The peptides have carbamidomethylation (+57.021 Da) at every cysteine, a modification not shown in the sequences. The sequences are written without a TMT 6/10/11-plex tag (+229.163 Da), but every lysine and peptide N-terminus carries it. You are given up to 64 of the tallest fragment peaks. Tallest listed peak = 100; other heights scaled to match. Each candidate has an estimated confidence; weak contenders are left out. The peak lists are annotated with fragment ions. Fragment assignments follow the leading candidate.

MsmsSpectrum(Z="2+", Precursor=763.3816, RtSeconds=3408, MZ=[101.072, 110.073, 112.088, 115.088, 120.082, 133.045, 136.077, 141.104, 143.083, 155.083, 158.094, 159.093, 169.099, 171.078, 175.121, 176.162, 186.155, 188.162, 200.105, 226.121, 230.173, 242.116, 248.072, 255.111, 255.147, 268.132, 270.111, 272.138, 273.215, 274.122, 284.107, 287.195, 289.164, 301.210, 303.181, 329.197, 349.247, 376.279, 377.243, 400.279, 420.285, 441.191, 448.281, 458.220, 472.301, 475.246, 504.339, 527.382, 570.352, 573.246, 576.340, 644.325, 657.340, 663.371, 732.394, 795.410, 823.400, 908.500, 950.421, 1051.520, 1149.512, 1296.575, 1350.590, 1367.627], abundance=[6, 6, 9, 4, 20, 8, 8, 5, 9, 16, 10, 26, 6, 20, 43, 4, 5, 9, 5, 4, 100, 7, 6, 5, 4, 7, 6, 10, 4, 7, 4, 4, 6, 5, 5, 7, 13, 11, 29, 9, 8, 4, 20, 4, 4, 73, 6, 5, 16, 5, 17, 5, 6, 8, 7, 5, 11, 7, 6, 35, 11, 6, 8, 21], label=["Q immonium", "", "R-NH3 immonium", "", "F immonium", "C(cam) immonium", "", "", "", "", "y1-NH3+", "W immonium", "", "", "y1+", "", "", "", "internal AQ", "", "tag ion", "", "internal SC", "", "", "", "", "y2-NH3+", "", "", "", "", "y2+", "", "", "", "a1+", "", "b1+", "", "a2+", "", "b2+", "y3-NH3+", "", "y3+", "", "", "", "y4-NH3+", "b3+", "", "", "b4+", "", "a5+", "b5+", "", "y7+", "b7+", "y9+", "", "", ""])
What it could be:
1. FAQSCIDWNR (99%)
Chemical formula: C64[13C]4H101N18[15N]O19S
Calculated monoisotopic mass: 1524.7346 Da
Precursor mass error: +9.2 ppm
Share of listed intensity explained: 64%
Cleavages seen: 8 of 9
Source protein: Protein-arginine deiminase type-3 (Padi3, Q9Z184)
Location: 543-552

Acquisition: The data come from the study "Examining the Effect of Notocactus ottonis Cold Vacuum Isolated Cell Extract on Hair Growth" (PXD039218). The sample: organism: Mus musculus; material: skin; treatment: vehicle (propylene glycol, ethanol, water); time: 1 week; fraction: 4. The proteins were cleaved with trypsin. Fragmentation was carried out by HCD, with Q Exactive as the instrument.